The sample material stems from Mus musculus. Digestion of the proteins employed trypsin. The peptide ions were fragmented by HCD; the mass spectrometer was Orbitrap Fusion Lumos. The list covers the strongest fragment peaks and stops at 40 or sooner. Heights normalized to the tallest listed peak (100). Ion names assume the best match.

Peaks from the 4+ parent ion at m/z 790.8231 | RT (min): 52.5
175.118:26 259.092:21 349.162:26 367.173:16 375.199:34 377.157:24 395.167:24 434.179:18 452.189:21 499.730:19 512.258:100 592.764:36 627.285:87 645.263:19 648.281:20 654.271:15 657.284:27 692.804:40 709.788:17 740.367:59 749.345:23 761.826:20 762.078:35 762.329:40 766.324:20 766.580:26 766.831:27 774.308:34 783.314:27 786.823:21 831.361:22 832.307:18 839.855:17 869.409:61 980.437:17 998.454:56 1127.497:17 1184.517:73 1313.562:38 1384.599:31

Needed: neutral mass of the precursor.
Subtract 1.00728 from the m/z and multiply the result by 4: 3159.263 Da.

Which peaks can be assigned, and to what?
175.118 = y1 | 375.199 = y3 | 512.258 = y4 | 627.285 = y5 | 740.367 = y6 | 869.409 = y7 | 998.454 = y8 | 499.730 = y8++ | 1127.497 = y9 | 1184.517 = y10 | 592.764 = y10++ | 1313.562 = y11 | 657.284 = y11++ | 1384.599 = y12 | 692.804 = y12++ | 749.345 = y13++ | 395.167 = b4 | 452.189 = b5 | 832.307 = b15++ | 980.437 = y8-H2O | 648.281 = y11-H2O++ | 377.157 = b4-H2O | 434.179 = b5-H2O | 654.271 = b13-H3PO4++ | 783.314 = b15-H3PO4++ | 839.855 = b16-H3PO4++ | 367.173 = a4 | 766.324 = parent-H3PO4++++ | 259.092 = int EE | 349.162 = int GHGP | 766.580 = parent-H3PO4++++ M+1 | 766.831 = parent-H3PO4++++ M+2

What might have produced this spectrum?
EAGHGPGKDEMT[Phospho]DEELAEGEEEIDHAER, probability 0.99

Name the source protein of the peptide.
Calcium-transporting ATPase (Atp2b3, Q0VF55), residues 1068 to 1095.

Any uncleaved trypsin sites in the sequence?
1, on the C-terminal side of K8.

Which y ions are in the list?
y1, y3, y4, y5, y6, y7, y8, y9, y10, y11, y12 and y13.